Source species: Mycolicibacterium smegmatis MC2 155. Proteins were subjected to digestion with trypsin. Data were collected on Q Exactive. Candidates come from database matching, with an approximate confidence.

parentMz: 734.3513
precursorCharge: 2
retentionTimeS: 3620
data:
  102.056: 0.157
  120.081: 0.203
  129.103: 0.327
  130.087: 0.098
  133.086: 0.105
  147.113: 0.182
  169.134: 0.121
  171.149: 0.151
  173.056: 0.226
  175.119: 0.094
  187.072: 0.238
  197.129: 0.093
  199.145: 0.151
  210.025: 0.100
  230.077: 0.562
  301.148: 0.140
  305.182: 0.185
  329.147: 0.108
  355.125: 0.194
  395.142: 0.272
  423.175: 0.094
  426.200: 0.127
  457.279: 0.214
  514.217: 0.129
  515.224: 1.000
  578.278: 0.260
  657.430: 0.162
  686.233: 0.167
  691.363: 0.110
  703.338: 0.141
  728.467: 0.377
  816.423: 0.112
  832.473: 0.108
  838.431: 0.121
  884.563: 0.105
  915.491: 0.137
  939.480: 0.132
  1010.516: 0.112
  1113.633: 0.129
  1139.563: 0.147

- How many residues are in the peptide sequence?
  It contains 15 residues.

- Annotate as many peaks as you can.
  230.077 is b3 | 129.103 is y1-H2O | 578.278 is y6 | 173.056 is b2 | 120.081 is immonium F | 305.182 is y3 | 147.113 is y1 | 102.056 is immonium E | 1139.563 is y11 | 939.480 is y9 | 838.431 is y8 | 1010.516 is y10 | 691.363 is y7 | 329.147 is b4 | 130.087 is y1-NH3

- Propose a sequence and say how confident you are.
  DGGVEATFISADGTK - very strong

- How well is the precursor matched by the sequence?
  The error is -0.6 ppm relative to the theoretical m/z of 734.3517.

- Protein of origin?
  Extracellular ligand-binding receptor (MSMEI_3164, I7G1I1), residues 286 to 300; number of other genes with the same peptide: 1.